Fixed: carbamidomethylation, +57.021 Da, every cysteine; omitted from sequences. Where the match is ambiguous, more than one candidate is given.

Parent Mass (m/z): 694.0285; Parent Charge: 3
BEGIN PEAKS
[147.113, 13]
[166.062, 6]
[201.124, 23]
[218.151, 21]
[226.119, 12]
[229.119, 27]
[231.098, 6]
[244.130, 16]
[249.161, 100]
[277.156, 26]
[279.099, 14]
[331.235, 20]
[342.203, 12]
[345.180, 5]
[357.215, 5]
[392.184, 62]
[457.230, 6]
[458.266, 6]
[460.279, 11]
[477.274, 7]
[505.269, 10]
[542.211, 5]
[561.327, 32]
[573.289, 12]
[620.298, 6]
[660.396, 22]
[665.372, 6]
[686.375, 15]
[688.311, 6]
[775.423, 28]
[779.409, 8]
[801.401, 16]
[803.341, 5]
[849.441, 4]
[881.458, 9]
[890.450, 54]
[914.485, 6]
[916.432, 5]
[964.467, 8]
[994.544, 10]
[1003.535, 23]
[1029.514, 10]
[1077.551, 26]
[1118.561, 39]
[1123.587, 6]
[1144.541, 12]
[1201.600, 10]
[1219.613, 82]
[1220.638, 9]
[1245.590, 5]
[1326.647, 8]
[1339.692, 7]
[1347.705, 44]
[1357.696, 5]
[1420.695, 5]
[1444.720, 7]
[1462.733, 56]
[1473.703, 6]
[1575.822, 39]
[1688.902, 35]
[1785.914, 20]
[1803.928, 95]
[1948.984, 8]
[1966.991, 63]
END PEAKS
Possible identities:
1) IYDLLDKTDIDDVTELAK 0.99
PTMs: none
Molecular formula: C92H150N20O34
Calculated monoisotopic mass: 2079.0623 Da
Precursor error: +0.6 ppm
Share of listed intensity explained: 84%
Bond coverage: 17 of 17
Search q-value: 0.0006
Neutral mass: 2079.064 Da
Stretches of unproven order: none
Fragment assignments: 249.161 a2, 1803.928 y16, 1219.613 y11, 1966.991 y17, 392.184 b3, 1462.733 y13, 890.450 y8, 1347.705 y12, 1575.822 y14, 1118.561 y10, 1688.902 y15, 561.327 y5, 775.423 y7, 229.119 internal DL, 1077.551 b9, 277.156 b2, 201.124 y2-NH3, 1003.535 y9, 660.396 y6, 218.151 y2, 1785.914 y16-H2O, 331.235 y3, 244.130 internal DK, 279.099 internal YD, 147.113 y1, 342.203 internal DLL, 460.279 y4, 505.269 b4, 1201.600 y11-H2O, 779.409 y14-H2O(2+), 1948.984 y17-H2O, 477.274 a4, 1444.720 y13-H2O, 457.230 internal DLLD, 231.098 internal TE, 458.266 internal LDKT, 345.180 internal DKT, 1420.695 b12, 357.215 internal LDK

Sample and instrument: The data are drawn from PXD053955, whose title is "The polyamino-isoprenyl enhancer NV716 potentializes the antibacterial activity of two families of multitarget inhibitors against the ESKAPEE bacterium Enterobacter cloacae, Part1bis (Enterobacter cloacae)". Organism: Enterobacter cloacae. Recorded for this sample: strain: ATCC 23355; material: cell lysate; extract: streptavidin enrichment of click-labelled proteins. The peptides come from proteins digested with trypsin. Data acquired on Q Exactive Plus. Fragment peaks have been charge-reduced to 1+ wherever their charge could be determined.